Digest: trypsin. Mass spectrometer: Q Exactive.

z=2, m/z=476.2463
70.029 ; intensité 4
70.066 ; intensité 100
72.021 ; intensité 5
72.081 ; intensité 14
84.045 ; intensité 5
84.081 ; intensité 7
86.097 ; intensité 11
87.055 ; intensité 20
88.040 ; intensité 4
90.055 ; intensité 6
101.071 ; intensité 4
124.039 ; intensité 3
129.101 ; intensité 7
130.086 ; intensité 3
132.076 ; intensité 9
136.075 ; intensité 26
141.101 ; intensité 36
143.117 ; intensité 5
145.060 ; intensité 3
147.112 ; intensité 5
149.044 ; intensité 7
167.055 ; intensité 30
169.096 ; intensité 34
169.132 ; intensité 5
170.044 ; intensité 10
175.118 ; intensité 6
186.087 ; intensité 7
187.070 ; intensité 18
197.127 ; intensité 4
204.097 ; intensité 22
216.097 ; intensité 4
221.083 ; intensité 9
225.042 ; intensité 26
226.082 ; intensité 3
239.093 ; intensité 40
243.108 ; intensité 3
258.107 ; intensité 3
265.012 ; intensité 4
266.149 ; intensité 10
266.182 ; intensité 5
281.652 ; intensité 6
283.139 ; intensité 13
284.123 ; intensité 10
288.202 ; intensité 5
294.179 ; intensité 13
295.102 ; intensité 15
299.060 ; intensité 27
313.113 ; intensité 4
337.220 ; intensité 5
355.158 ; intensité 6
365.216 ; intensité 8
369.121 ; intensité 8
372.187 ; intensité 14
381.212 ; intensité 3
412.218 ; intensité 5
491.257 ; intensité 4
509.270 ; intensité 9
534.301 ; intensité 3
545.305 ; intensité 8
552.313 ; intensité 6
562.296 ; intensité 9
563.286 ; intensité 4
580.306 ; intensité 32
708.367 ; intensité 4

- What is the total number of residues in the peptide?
  Residues: 10.

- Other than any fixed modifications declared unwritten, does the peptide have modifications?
  The answer is no.

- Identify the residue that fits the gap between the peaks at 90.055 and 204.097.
  gap=114.042; residue=asparagine (N); residue mass=114.043

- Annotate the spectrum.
  Imm-P = 70.066, Imm-V = 72.081, Imm-Q-NH3 = 84.045, Imm-N = 87.055, y1+ = 90.055, Imm-Q = 101.071, a2+ = 141.101, b2+ = 169.096, internal PV-CO = 169.132, y2-H2O+ = 186.087, y2-NH3+ = 187.070, internal PV = 197.127, y2+ = 204.097, internal SQ = 216.097, y3-NH3+ = 258.107, b3+ = 266.149, internal PAN = 283.139, internal PPV = 294.179, a4+ = 337.220, y4-NH3+ = 355.158, b4+ = 365.216, y4+ = 372.187, internal PPVS = 381.212, internal PVSQ = 412.218, internal PPVSQ = 509.270, a6+ = 552.313, b6-H2O+ = 562.296, b6+ = 580.306

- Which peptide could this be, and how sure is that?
  * APPVSQPANA - high, 99%

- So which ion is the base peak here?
  mz=70.066; ion=Imm-P; description=the immonium ion of proline

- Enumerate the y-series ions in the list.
  y1, y2 and y4.